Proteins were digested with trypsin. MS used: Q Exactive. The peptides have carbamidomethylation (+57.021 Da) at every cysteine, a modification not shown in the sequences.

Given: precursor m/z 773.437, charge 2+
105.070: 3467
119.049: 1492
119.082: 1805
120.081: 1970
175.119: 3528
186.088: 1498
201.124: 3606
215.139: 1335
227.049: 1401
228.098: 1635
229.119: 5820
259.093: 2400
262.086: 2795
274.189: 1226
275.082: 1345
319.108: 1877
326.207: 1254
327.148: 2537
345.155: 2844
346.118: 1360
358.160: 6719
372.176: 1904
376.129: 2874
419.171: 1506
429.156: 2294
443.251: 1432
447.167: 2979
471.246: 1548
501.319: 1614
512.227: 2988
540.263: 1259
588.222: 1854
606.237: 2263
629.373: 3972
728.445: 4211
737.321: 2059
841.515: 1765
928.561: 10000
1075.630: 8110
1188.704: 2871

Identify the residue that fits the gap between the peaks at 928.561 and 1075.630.
That is a gap of 147.069, so it matches phenylalanine (F) (residue mass 147.068).

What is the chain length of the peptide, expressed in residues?
A total of 13 residues.

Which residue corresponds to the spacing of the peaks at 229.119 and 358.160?
The spacing of 129.041 matches glutamate (E), whose residue mass is 129.043.

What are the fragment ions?
y1 = 175.119 | y2 = 274.189 | y4 = 501.319 | y5 = 629.373 | y6 = 728.445 | y7 = 841.515 | y8 = 928.561 | y9 = 1075.630 | y10 = 1188.704 | b2 = 229.119 | b3 = 358.160 | b4 = 471.246 | a2 = 201.124 | a4 = 443.251 | internal EE = 259.093 | internal EEL = 372.176 | immonium F = 120.081

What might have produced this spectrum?
VEELFSLVQQVVR 0.99

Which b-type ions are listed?
b2, b3 and b4.